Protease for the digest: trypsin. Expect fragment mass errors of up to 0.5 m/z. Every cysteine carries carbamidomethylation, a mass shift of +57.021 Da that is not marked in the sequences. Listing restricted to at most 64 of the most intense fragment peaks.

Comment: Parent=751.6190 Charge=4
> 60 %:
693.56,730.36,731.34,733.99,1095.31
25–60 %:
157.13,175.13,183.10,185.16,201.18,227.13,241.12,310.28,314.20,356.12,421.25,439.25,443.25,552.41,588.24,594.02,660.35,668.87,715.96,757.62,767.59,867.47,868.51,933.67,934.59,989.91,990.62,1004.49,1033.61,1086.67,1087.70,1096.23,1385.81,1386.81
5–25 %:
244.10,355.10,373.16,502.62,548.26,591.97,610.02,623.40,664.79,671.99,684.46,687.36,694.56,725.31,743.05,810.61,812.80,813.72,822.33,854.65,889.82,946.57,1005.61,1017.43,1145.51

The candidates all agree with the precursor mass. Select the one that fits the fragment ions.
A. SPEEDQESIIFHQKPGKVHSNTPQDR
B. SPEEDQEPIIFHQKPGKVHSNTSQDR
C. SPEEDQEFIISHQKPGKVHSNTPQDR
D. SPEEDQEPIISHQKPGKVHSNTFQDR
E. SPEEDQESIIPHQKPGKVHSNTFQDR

Answer D: SPEEDQEPIISHQKPGKVHSNTFQDR.

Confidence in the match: 99%
Peak labels: 175.13 (y1 +R), 867.47 (y7), 1004.49 (y8 +H), 552.41 (y9++ +V), 1385.81 (y12 +PGK), 693.56 (y12++), 757.62 (y13++ +K), 889.82 (y15++ +HQ), 594.02 (y15+++), 933.67 (y16++ +S), 989.91 (y17++ +I), 1095.31 (y19++ +PI), 854.65 (y22+++ +DQE), 185.16 (b2 +SP), 314.20 (b3 +E), 443.25 (b4 +E), 591.97 (b16+++), 157.13 (a2 or y1-H2O), 548.26 (y4-NH3 or y14+++), 868.51 (y7 iso1), 1005.61 (y8 iso1), 1386.81 (y12 iso1)